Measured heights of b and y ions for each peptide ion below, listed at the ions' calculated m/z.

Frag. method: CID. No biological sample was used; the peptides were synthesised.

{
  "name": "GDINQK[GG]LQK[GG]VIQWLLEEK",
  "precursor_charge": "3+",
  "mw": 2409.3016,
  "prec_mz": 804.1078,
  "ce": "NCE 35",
  "peakList": [[1058.588, 100, "y8"], [945.504, 82, "y7"], [817.445, 64, "y6"], [676.868, 55, "b10²⁺"], [947.021, 55, "b14²⁺"], [1003.563, 50, "b15²⁺"], [733.410, 47, "b11²⁺"], [518.282, 40, "y4"], [1011.522, 36, "b8"], [1157.656, 33, "y9"], [631.366, 30, "y5"], [883.463, 28, "b7"], [890.479, 22, "b13²⁺"], [942.041, 22, "y13²⁺"], [700.401, 21, "y10²⁺"], [770.379, 21, "b6"], [820.972, 21, "y12²⁺"], [627.333, 20, "b9²⁺"], [764.430, 20, "y11²⁺"], [1063.092, 18, "y15²⁺"], [1068.084, 18, "b16²⁺"], [405.198, 17, "y3"], [528.241, 13, "b5"], [276.155, 11, "y2"], [1006.070, 11, "y14²⁺"], [1119.634, 7, "y16²⁺"], [400.183, 6, "b4"], [1132.605, 6, "b17²⁺"], [1253.660, 6, "b9"], [1352.728, 5, "b10"], [529.798, 4, "y8²⁺"], [1399.794, 4, "y10"], [286.140, 3, "b3"], [1465.812, 3, "b11"], [473.256, 2, "y7²⁺"], [506.265, 2, "b8²⁺"], [385.693, 1, "b6²⁺"], [409.226, 1, "y6²⁺"], [442.235, 1, "b7²⁺"], [579.332, 1, "y9²⁺"], [1527.853, 1, "y11"]]
}

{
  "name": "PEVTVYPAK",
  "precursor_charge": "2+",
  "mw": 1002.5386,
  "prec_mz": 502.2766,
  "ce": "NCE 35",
  "peakList": [[777.451, 100, "y7"], [678.382, 63, "y6"], [227.103, 61, "b2"], [478.266, 28, "y4"], [326.171, 27, "b3"], [315.203, 23, "y3"], [906.493, 18, "y8"], [577.334, 16, "y5"], [689.350, 9, "b6"], [427.219, 7, "b4"], [526.287, 6, "b5"], [857.440, 4, "b8"], [218.150, 2, "y2"], [147.113, 1, "y1"]]
}

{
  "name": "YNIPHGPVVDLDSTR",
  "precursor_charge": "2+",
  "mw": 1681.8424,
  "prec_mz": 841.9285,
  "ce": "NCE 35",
  "peakList": [[603.319, 100, "b11²⁺"], [1058.548, 95, "y10"], [646.833, 82, "y12²⁺"], [1292.659, 62, "y12"], [1001.526, 49, "y9"], [591.310, 40, "y5"], [1092.547, 25, "b10"], [598.307, 24, "y11²⁺"], [363.199, 22, "y3"], [1195.607, 18, "y11"], [703.375, 17, "y13²⁺"], [1320.658, 17, "b12"], [704.349, 16, "b13²⁺"], [682.331, 15, "b6"], [278.114, 14, "b2"], [706.337, 14, "y6"], [625.309, 13, "b5"], [805.405, 9, "y7"], [977.520, 7, "b9"], [391.198, 4, "b3"], [760.397, 4, "y14²⁺"], [478.226, 3, "y4"], [878.452, 3, "b8"], [1205.631, 3, "b11"], [488.250, 2, "b4"], [501.267, 2, "y9²⁺"], [904.473, 2, "y8"], [529.777, 1, "y10²⁺"], [1508.738, 1, "b14"]]
}

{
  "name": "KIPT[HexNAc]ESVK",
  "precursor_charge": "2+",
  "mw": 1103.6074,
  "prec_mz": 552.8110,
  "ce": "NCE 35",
  "peakList": [[863.436, 100, "y6"], [976.520, 17, "y7"], [242.186, 12, "b2"], [432.221, 5, "y6²⁺"], [488.763, 4, "y7²⁺"], [333.213, 2, "y3"], [772.409, 1, "b5"], [958.509, 1, "b7"]]
}

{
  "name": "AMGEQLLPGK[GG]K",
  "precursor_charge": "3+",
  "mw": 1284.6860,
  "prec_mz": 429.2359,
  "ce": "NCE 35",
  "peakList": [[543.325, 100, "y4"], [542.311, 59, "y9²⁺"], [630.292, 52, "b6"], [272.166, 46, "y4²⁺"], [743.376, 10, "b7"], [203.085, 6, "b2"], [328.708, 4, "y5²⁺"], [446.272, 3, "y3"], [517.208, 3, "b5"], [607.832, 3, "y10²⁺"], [385.250, 1, "y6²⁺"], [389.251, 1, "y2"], [449.279, 1, "y7²⁺"], [513.801, 1, "y8²⁺"]]
}

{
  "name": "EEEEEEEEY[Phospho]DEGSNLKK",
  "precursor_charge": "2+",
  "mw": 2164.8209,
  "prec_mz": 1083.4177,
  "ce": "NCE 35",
  "peakList": [[775.431, 100, "y7"], [890.458, 70, "y8"], [1133.487, 62, "y9"], [646.388, 52, "y6"], [1262.530, 46, "y10"], [1391.573, 44, "y11"], [954.375, 40, "y15²⁺"], [1520.615, 25, "y12"], [388.292, 22, "y3"], [825.333, 21, "y13²⁺"], [889.854, 18, "y14²⁺"], [502.335, 17, "y4"], [589.367, 13, "y5"], [904.305, 12, "b7"], [1033.348, 12, "b8"], [1649.658, 8, "y13"], [1276.378, 7, "b9"], [517.178, 5, "b4"], [631.769, 4, "y10²⁺"], [1018.896, 4, "y16²⁺"], [1010.365, 3, "b16²⁺"], [1577.469, 3, "b12"], [567.247, 2, "y9²⁺"], [1664.501, 2, "b13"], [1778.700, 2, "y14"], [696.290, 1, "y11²⁺"], [1891.628, 1, "b15"]]
}

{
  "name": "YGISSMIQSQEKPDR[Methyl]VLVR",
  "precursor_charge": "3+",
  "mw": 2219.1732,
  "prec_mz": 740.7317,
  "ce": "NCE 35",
  "peakList": [[944.009, 100, "y16²⁺"], [900.493, 42, "y15²⁺"], [856.977, 27, "y14²⁺"], [498.819, 22, "y8²⁺"], [791.457, 18, "y13²⁺"], [1029.062, 14, "y18²⁺"], [670.886, 13, "y11²⁺"], [1000.552, 13, "y17²⁺"], [434.772, 4, "y7²⁺"], [917.462, 4, "b16²⁺"], [1023.538, 4, "b18²⁺"], [627.370, 3, "y10²⁺"], [656.457, 3, "y5"], [676.829, 3, "b12²⁺"], [996.631, 3, "y8"], [1224.557, 3, "b11"], [328.732, 2, "y5²⁺"], [334.176, 2, "b3"], [421.208, 2, "b4"], [508.240, 2, "b5"], [563.341, 2, "y9²⁺"], [639.281, 2, "b6"], [725.356, 2, "b13²⁺"], [734.915, 2, "y12²⁺"], [782.869, 2, "b14²⁺"], [221.092, 1, "b2"], [486.340, 1, "y4"], [880.423, 1, "b8"]]
}

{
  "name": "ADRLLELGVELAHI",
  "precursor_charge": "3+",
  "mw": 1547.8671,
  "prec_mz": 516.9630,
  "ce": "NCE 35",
  "peakList": [[484.282, 100, "b9²⁺"], [582.325, 73, "y5"], [709.394, 70, "b13²⁺"], [548.803, 45, "b10²⁺"], [406.237, 44, "b7²⁺"], [605.346, 41, "b11²⁺"], [453.282, 40, "y4"], [490.774, 40, "y9²⁺"], [434.748, 39, "b8²⁺"], [681.393, 39, "y6"], [738.414, 39, "y7"], [426.253, 32, "y8²⁺"], [640.864, 29, "b12²⁺"], [340.198, 27, "y3"], [698.383, 21, "b6"], [341.200, 19, "y6²⁺"], [369.711, 18, "y7²⁺"], [811.467, 18, "b7"], [868.489, 15, "b8"], [269.161, 12, "y2"], [739.422, 12, "y13²⁺"], [456.257, 9, "b4"], [285.174, 5, "b5²⁺"], [569.341, 5, "b5"], [603.858, 5, "y11²⁺"], [851.499, 5, "y8"], [187.071, 4, "b2"], [228.632, 4, "b4²⁺"], [343.172, 4, "b3"], [349.695, 4, "b6²⁺"], [967.557, 4, "b9"], [227.145, 2, "y4²⁺"], [291.666, 2, "y5²⁺"], [547.316, 2, "y10²⁺"], [172.090, 1, "b3²⁺"]]
}

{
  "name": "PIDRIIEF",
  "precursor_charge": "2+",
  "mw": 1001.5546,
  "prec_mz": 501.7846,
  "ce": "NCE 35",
  "peakList": [[419.245, 100, "b7²⁺"], [708.440, 56, "b6"], [837.483, 39, "b7"], [792.425, 24, "y6"], [166.086, 22, "y1"], [595.356, 12, "b5"], [354.724, 10, "b6²⁺"], [295.129, 6, "y2"], [482.272, 5, "b4"], [905.509, 5, "y7"], [211.144, 4, "b2"], [677.398, 4, "y5"], [298.182, 3, "b5²⁺"], [326.171, 3, "b3"], [408.213, 3, "y3"], [453.258, 2, "y7²⁺"]]
}

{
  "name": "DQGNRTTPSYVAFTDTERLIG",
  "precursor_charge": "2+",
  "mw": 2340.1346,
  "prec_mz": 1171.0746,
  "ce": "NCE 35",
  "peakList": [[1113.561, 100, "y20²⁺"], [688.399, 26, "y6"], [1653.750, 17, "b15"], [1538.723, 7, "b14"], [1020.474, 6, "b18²⁺"], [1133.559, 6, "b20²⁺"], [1568.796, 5, "y14"], [1122.579, 4, "y10"], [458.309, 3, "y4"], [1049.532, 3, "y19²⁺"], [1077.016, 3, "b19²⁺"], [803.426, 2, "y7"], [904.473, 2, "y8"], [1051.542, 2, "y9"], [1120.502, 2, "b10"], [1219.570, 2, "b11"], [1221.647, 2, "y11"], [1290.607, 2, "b12"], [1437.676, 2, "b13"], [1669.843, 2, "y15"], [1770.891, 2, "y16"], [1883.841, 2, "b17"], [773.354, 1, "b7"], [964.000, 1, "y17²⁺"]]
}

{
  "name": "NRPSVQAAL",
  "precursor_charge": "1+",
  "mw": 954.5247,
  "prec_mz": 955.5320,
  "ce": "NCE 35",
  "peakList": [[824.437, 100, "b8"], [685.388, 77, "y7"], [554.305, 41, "b5"], [682.363, 31, "b6"], [753.400, 26, "b7"], [841.489, 22, "y8"], [455.236, 18, "b4"], [271.151, 10, "b2"], [402.235, 6, "y4"], [368.204, 4, "b3"], [274.176, 2, "y3"], [501.303, 1, "y5"]]
}

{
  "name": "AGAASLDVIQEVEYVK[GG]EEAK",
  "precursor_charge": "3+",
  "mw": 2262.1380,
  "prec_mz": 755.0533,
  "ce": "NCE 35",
  "peakList": [[953.494, 100, "y15²⁺"], [685.352, 61, "b8"], [789.904, 42, "y12²⁺"], [839.438, 32, "y13²⁺"], [718.373, 25, "y5"], [1032.528, 21, "y17²⁺"], [733.362, 16, "y11²⁺"], [980.505, 15, "y7"], [817.441, 14, "y6"], [1109.547, 13, "y8"], [476.235, 11, "y4"], [490.756, 10, "y7²⁺"], [669.333, 9, "y10²⁺"], [271.140, 8, "b4"], [358.172, 8, "b5"], [471.256, 8, "b6"], [555.277, 8, "y8²⁺"], [604.812, 7, "y9²⁺"], [1096.558, 7, "y19²⁺"], [586.283, 6, "b7"], [798.436, 6, "b9"], [926.494, 5, "b10"], [1055.537, 5, "b11"], [1023.505, 4, "b18²⁺"], [1059.023, 4, "b19²⁺"], [1068.047, 4, "y18²⁺"], [1283.648, 4, "b13"], [347.193, 3, "y3"], [409.224, 3, "y6²⁺"], [894.462, 3, "b16²⁺"], [1154.605, 3, "b12"], [1208.616, 3, "y9"], [1337.658, 3, "y10"], [359.690, 2, "y5²⁺"], [896.952, 2, "y14²⁺"], [1465.717, 2, "y11"], [218.150, 1, "y2"], [1545.780, 1, "b15"]]
}

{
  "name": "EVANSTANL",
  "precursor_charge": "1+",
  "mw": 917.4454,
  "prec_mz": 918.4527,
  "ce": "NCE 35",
  "peakList": [[787.358, 100, "b8"], [673.315, 86, "b7"], [690.342, 77, "y7"], [619.305, 71, "y6"], [602.278, 49, "b6"], [505.262, 20, "y5"], [501.230, 18, "b5"], [414.198, 12, "b4"], [418.230, 9, "y4"], [300.155, 3, "b3"], [789.410, 3, "y8"]]
}